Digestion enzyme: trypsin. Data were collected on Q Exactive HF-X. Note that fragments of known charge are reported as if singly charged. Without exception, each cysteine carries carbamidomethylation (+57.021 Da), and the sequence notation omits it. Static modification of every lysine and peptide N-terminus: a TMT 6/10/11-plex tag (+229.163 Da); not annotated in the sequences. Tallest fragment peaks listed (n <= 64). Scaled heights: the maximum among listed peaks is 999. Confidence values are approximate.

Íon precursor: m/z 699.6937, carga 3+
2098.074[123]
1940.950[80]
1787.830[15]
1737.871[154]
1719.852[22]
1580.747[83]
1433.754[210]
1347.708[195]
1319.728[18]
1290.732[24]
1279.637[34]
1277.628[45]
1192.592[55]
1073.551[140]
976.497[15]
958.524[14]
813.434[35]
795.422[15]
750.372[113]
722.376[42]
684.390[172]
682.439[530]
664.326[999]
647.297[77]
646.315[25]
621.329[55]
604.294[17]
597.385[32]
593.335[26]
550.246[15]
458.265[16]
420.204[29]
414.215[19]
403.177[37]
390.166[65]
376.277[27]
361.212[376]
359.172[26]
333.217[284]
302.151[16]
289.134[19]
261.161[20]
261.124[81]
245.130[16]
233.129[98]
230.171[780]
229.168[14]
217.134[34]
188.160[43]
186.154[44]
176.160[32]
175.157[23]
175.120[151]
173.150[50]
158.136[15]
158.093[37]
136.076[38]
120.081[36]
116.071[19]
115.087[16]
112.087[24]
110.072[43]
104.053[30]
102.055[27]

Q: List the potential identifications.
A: MPYEPNKDPFGGMR (near certain)

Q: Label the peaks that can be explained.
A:
175.12	y1
420.20	y4
664.33	y6
1347.71	y10
361.21	b1
458.27	b2
621.33	b3
750.37	b4
1433.75	b8
158.09	y1-NH3
289.13	y2-NH3
403.18	y4-NH3
550.25	y5-NH3
647.30	y6-NH3
1719.85	y13-NH3
333.22	a1
593.34	a3
722.38	a4
217.13	internal PF-CO
233.13	internal PY-CO
245.13	internal PF
261.12	internal PY
302.15	internal PFG
359.17	internal PFGG
390.17	internal PYE
684.39	internal PNKD
958.52	internal PYEPNK
102.06	immonium E
104.05	immonium M
112.09	immonium R-NH3
120.08	immonium F
136.08	immonium Y
230.17	whole tag

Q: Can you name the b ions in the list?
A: b1, b2, b3, b4 and b8.

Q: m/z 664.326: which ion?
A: The ion at m/z 664.326 is y6, corresponding to the last 6 residues (PFGGMR), charge 1+.

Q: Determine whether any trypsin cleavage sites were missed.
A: Missed after K7; count 1.